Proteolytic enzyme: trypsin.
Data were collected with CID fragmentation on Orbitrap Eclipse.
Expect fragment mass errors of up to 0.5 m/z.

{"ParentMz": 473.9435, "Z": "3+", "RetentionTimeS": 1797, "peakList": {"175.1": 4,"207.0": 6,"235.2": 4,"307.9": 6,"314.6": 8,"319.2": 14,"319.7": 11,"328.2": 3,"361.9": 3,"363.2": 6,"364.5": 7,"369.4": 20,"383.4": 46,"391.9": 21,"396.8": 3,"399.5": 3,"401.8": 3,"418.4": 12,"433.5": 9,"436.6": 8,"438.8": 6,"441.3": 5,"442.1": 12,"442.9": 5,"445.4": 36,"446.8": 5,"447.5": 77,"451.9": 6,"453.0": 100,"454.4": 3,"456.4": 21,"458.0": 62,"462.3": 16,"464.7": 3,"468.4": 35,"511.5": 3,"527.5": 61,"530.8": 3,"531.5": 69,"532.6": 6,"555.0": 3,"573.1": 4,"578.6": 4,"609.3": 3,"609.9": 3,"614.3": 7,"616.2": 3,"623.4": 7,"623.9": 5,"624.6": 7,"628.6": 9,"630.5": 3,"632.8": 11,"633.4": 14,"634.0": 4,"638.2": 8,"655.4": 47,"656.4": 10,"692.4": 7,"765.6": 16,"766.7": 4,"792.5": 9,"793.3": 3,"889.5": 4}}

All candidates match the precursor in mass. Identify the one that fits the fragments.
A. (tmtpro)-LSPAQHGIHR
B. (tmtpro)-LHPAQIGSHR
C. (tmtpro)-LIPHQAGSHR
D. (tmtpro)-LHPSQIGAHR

C
Matching the b and y ions to the spectrum gives 5 for A, 9 for B, 19 for C and 6 for D.

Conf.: firm
Interpreted peaks: 328.2 y6^2, 383.4 b4^2, 396.8 y7^2, 418.4 b1, 445.4 y8^2, 447.5 b5^2, 456.4 y4, 468.4 prec-H2O^3, 511.5 b7^2, 527.5 y5, 531.5 b2, 532.6 b2 isotope, 555.0 b8^2, 628.6 b3, 655.4 y6, 656.4 y6 isotope, 765.6 b4, 766.7 b4 isotope, 792.5 y7, 793.3 y7 isotope, 889.5 y8